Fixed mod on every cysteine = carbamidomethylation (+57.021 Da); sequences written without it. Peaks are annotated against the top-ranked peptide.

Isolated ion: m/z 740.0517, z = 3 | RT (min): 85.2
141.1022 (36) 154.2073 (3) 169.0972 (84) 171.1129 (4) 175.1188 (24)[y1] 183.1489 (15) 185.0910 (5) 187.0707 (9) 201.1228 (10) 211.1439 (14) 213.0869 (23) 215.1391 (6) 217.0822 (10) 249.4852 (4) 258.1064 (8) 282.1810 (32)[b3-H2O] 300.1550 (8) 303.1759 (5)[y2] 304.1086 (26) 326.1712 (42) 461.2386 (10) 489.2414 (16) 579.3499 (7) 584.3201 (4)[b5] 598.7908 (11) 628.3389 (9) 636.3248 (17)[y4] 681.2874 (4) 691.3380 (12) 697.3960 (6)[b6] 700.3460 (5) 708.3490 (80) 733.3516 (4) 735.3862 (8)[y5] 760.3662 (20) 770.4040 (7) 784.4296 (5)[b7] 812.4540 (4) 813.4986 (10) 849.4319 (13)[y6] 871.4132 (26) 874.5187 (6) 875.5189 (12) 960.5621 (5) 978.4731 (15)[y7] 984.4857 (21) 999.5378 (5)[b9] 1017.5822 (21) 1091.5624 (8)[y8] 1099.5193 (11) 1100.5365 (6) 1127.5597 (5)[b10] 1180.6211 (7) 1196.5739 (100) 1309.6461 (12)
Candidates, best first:
- VLSHFLSSQQLENVFWQR - 0.99
Formula: C102H152N28O28; Precursor error: +0.1 ppm; Matched intensity: 17%; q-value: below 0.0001; Taxon: Bos taurus; Observed mass: 2217.133 Da; Order not fixed by the main ion series: V1-F5, S8-Q9, F15-W16
Likely also present: APLPDLYPFGTMR (2+), giving 169.0972 = b2, 708.3490 = y6, 770.4040 = b7, 871.4132 = y7, 984.4857 = y8, 1099.5193 = y9, 1196.5739 = y10, 1309.6461 = y11

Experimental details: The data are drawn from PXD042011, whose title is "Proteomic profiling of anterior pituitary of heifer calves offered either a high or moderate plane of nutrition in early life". Species of origin: Bos taurus. Sample details: material: anterior pituitary; treatment: high plane of nutrition; time: 21 weeks of age. Protein digestion was performed with trypsin. The spectra come from Q Exactive HF, and fragmentation was by HCD.